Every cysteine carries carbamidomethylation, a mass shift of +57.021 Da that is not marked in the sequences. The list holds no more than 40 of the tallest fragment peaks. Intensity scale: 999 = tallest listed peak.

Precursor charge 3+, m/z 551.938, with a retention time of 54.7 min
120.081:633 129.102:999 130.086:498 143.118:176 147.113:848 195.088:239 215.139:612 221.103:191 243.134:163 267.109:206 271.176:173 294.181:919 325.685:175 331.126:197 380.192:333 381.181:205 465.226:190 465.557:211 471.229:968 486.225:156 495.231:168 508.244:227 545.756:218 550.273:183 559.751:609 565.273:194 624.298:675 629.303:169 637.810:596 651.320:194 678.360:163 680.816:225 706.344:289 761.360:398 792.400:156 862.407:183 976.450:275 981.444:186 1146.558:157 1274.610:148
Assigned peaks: 147.113 is y1 | 294.181 is y2 | 624.298 is y5 | 761.360 is y6 | 381.181 is y6 2+ | 862.407 is y7 | 976.450 is y8 | 1146.558 is y10 | 1274.610 is y12 | 637.810 is y12 2+ | 706.344 is y13 2+ | 471.229 is y13 3+ | 243.134 is b2 | 380.192 is b3 | 565.273 is b6 | 678.360 is b7 | 792.400 is b8 | 680.816 is b13 2+ | 129.102 is y1-H2O | 130.086 is y1-NH3 | 629.303 is y12-NH3 2+ | 550.273 is b11-H2O 2+ | 215.139 is a2 | 195.088 is int. HG | 267.109 is int. EH | 331.126 is int. SNE | 120.081 is immonium F
Interpretation: LEHGAGINTHSNEFK - very high, 99%
Molecular formula: C71H108N22O24
Monoisotopic mass: 1652.7907 Da
Intensity explained: 79%
Bonds covered: 10 of 14
Taxon: Trichoplusia ni
Measured neutral mass: 1652.792 Da
Order taken from the database: L1-E2, G4-A5, S11-E13

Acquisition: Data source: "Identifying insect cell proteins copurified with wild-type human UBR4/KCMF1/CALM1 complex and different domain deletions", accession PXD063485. Organism of origin: Trichoplusia ni. The sample: strain: High Five cells; material: purified recombinant human UBR4/KCMF1/CALM1 complex with copurified insect proteins; extract: HisTrap affinity and size-exclusion purification. The proteins underwent trypsin digestion. Measured on Orbitrap Exploris 480 (HCD).